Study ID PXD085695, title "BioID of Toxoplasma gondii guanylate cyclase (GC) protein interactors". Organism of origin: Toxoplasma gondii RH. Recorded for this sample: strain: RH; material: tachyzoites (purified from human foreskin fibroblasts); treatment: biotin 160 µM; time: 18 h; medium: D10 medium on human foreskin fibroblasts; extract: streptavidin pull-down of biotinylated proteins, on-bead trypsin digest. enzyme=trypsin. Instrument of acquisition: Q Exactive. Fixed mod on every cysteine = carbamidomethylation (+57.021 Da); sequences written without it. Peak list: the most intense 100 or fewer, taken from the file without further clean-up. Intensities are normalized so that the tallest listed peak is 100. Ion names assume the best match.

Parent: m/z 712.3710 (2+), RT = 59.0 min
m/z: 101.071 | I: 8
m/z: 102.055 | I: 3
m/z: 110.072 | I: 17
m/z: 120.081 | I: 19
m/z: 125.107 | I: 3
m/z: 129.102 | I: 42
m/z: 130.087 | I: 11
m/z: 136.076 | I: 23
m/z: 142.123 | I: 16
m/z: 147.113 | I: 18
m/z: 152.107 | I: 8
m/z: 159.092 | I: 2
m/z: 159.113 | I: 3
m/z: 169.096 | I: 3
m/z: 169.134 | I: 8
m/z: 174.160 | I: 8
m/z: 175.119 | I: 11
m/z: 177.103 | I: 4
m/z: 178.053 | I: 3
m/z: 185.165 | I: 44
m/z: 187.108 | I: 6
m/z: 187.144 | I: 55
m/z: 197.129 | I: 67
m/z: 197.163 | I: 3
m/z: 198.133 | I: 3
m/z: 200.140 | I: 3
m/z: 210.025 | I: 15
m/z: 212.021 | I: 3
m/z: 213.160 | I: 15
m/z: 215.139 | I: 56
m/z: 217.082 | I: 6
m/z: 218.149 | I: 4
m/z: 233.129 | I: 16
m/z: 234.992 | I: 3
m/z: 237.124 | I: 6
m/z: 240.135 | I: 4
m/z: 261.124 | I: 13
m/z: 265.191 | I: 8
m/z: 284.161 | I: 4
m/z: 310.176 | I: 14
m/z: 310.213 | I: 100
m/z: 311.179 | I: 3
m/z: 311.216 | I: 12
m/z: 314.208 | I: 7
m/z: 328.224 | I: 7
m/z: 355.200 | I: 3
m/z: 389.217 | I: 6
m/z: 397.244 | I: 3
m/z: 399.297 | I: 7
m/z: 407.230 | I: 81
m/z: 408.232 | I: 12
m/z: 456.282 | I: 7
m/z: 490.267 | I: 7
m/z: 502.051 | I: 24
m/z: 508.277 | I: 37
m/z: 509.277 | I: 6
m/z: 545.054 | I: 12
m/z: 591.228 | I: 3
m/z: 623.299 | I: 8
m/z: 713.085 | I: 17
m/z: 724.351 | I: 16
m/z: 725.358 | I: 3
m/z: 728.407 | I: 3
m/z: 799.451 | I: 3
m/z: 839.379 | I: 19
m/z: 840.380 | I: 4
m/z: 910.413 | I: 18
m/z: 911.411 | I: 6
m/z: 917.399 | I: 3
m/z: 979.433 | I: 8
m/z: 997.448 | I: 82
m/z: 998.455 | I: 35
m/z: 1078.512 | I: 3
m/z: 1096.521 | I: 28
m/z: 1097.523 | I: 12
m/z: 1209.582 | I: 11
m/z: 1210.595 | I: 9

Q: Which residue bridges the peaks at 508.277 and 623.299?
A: The gap equals 115.022 and corresponds to aspartate (D), which has a residue mass of 115.027.

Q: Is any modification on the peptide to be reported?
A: No modifications to list.

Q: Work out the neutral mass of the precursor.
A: Neutral mass: 1422.727 Da; formula: (m/z − 1.00728) × 2.

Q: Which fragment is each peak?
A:
147.11 → y1 +K
310.18 → y2 +Y
407.23 → y3 +P
508.28 → y4 +T
623.30 → y5 +D
724.35 → y6 +T
839.38 → y7 +D
910.41 → y8 +A
997.45 → y9 +S
1096.52 → y10 +V
215.14 → b2 +LT
328.22 → b3 +L
129.10 → y1-18
130.09 → y1-17
389.22 → y3-18
490.27 → y4-18
979.43 → y9-18
1078.51 → y10-18
197.13 → b2-18
310.21 → b3-18
187.14 → a2
159.11 → internal VS-28
169.10 → internal VS-18
185.17 → internal LV-28
187.11 → internal VS
213.16 → internal LV
217.08 → internal DT
233.13 → internal PY-28
261.12 → internal PY
314.21 → internal TLV
136.08 → imm(Y)
198.13 → b2-18 13C
311.18 → y2 13C
311.22 → b3-18 13C
408.23 → y3 13C
509.28 → y4 13C
725.36 → y6 13C
840.38 → y7 13C
911.41 → y8 13C
998.46 → y9 13C
1097.52 → y10 13C

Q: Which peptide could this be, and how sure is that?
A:
1. LTLVSADTDTPYK: 99%

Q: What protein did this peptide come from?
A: Selenide, water dikinase (BN1205_079830, V4ZM83), residues 47 to 59.

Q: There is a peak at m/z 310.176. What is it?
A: The identity of the m/z 310.176 peak is y2: the last 2 residues (YK), charge 1+.

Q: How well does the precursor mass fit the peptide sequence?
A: By calculation the m/z is 712.3694, which means an error of +2.3 ppm.